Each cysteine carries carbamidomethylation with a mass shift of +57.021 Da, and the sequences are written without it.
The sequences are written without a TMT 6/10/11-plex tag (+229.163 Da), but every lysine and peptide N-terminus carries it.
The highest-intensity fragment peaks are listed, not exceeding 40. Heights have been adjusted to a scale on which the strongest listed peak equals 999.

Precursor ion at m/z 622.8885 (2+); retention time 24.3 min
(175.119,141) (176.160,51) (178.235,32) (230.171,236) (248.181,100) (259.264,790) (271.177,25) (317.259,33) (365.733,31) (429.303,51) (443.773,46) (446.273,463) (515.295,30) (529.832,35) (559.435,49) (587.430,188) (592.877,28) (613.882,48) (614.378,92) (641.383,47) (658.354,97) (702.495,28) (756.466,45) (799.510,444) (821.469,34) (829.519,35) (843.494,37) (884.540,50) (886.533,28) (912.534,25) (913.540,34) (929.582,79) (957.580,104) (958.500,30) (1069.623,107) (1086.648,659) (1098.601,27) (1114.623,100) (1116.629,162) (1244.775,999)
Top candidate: KPN[Deamidated]SALR
Reliability: high, 99%
Chemical formula: C49[13C]8H99N13[15N]2O15
Calculated mass: 1243.7654 Da
Intensity explained: 53%
Backbone bonds with an ion: 5 of 6
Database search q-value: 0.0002
From protein: Small ribosomal subunit protein uS12 (rpsL, P21472)
Peak annotations:
- y_1, 175.119
- y_4, 446.273
- y_6, 658.354
- b_1, 587.430
- b_3, 799.510
- b_4^2+, 443.773
- b_5, 957.580
- y_2-NH3, 271.177
- a_1, 559.435
- a_5, 929.582
- precursor-H2O^2+, 613.882
- precursor-NH3^2+, 614.378
- precursor, 1244.775
- whole tag, 230.171

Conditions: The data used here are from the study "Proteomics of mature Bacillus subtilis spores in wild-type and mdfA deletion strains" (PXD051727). The sample was obtained from Bacillus subtilis PY79. Recorded for this sample: strain: PY79; material: mature spores; extract: high pH reversed-phase peptide fraction; fraction: 5. Proteins were subjected to digestion with trypsin. The data come from Orbitrap Fusion.